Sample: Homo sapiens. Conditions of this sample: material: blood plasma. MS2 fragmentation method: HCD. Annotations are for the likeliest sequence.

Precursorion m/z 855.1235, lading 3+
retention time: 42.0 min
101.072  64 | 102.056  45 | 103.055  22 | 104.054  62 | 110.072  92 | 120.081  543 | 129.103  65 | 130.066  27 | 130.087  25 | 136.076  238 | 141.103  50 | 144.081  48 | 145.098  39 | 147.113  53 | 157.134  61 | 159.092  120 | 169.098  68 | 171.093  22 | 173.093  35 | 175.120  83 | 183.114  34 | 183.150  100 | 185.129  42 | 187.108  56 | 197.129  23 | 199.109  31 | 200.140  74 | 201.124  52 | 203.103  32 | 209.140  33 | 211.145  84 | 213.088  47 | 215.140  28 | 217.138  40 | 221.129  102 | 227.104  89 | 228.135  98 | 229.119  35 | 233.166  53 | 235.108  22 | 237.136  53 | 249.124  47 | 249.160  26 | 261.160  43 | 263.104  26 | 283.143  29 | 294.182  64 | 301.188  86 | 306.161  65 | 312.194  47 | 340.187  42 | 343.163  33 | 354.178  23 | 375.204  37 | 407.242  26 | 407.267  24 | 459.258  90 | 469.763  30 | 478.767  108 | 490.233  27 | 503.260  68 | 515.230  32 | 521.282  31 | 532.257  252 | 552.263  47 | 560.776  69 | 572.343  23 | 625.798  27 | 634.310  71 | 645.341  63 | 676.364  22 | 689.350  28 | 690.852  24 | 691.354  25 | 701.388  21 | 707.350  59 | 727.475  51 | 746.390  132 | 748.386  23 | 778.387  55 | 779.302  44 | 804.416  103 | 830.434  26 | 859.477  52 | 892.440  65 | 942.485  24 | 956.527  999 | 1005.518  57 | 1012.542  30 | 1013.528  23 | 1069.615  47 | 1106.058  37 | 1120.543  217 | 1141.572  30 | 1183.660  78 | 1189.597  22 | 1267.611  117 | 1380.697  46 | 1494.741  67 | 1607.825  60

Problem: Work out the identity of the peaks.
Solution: 175.120 y1, 306.161 y2, 532.257 y4, 645.341 y5, 746.390 y6, 859.477 y7, 956.527 y8, 478.767 y8++, 1069.615 y9, 1183.660 y10, 237.136 b2, 407.242 b4, 521.282 b5, 707.350 b7, 354.178 b7++, 778.387 b8, 1005.518 b10, 503.260 b10++, 1120.543 b11, 560.776 b11++, 1267.611 b12, 634.310 b12++, 1380.697 b13, 690.852 b13++, 1494.741 b14, 1607.825 b15, 804.416 b15++, 515.230 y4-NH3, 469.763 y8-H2O++, 1013.528 y18-NH3++, 552.263 b11-NH3++, 625.798 b12-NH3++, 209.140 a2, 183.150 internal IP-CO, 197.129 internal LT-H2O, 199.109 internal PE-CO, 200.140 internal IN-CO, 201.124 internal LD-CO, 211.145 internal IP, 215.140 internal LT, 227.104 internal PE, 228.135 internal IN, 229.119 internal LD, 233.166 internal FL-CO, 235.108 internal DF-CO, 261.160 internal FL, 263.104 internal DF, 294.182 internal PLT-H2O, 312.194 internal PLT, 340.187 internal IPE, 343.163 internal NLD, 375.204 internal FLN, 490.233 internal NLDF, 102.056 imm. E, 104.054 imm. M, 110.072 imm. H, 120.081 imm. F, 691.354 b13++ isotope

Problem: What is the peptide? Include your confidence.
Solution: HVGINGEANLDFLNIPLTIPEMR (99%)

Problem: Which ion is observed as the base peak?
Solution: Ion y8 is the peak at m/z 956.527: the last 8 residues (PLTIPEMR), charge 1+.

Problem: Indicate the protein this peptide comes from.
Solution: Apolipoprotein B-100 (APOB, P04114), residues 3114 to 3136.

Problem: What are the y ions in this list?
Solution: y1, y2, y4, y5, y6, y7, y8, y9 and y10.